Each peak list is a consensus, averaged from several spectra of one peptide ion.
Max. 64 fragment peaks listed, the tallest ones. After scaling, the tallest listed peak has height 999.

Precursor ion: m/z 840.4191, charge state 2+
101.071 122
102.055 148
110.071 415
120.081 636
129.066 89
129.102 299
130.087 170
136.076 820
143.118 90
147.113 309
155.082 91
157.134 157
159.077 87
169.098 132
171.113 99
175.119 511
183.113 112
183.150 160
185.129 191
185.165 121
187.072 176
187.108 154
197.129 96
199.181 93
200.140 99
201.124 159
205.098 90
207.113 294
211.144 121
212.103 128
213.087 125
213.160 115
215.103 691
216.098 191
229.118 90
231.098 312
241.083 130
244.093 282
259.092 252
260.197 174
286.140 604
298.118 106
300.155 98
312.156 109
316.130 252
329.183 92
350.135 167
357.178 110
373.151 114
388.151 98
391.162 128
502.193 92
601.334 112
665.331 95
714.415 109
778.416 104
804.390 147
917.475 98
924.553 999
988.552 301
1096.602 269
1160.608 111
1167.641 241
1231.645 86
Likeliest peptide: VDAYAGDPILTLM[+15.9949]ER
Assignment confidence: almost certain, 99%
Backbone bonds with an ion: 8 of 14
Protein: Aromatic-amino-acid aminotransferase (tyrB, P04693)
Residues: 5-19
Organism: Escherichia coli
Residues the ladder does not order: V1-D2, G6-D7, P8-I9, T11-E14
Matched peaks:
y8-64 924.55
immonium Y 136.08
b2 215.10
b3 286.14
y1 175.12
y8 988.55
int. AGD 244.09
y10-64 1096.60
y11-64 1167.64
int. DAY 350.14
a2 187.11
immonium E 102.06
y5-64 601.33
y10 1160.61
y6-64 714.42
y6 778.42
y5 665.33
y11 1231.65

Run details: The biological source of the sample is Escherichia coli. Tandem mass spectra were obtained by HCD.